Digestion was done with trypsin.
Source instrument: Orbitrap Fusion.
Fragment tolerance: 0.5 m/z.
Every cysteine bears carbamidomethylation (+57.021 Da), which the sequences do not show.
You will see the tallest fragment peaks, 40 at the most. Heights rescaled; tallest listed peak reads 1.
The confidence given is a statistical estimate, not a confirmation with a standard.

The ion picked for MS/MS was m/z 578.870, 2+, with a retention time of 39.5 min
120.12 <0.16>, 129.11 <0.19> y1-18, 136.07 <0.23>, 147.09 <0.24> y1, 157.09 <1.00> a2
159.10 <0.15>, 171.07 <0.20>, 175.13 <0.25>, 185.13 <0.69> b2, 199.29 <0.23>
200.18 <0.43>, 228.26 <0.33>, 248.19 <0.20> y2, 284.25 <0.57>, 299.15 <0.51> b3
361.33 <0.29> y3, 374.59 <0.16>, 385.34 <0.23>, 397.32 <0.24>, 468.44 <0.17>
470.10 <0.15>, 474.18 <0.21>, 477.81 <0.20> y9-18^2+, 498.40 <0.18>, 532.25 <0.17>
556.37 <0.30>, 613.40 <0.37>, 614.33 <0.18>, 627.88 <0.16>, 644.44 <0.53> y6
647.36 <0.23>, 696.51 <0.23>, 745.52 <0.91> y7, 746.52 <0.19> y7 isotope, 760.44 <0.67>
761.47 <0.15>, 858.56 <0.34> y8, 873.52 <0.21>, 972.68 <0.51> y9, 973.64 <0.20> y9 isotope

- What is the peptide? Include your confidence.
  ALNLTGIIITK
Chance of being right: 0.99
Not ruled out: n/a

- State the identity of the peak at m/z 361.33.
  m/z 361.33 is y3: the last 3 residues (ITK), charge 1+.

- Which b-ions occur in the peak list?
  b2 and b3.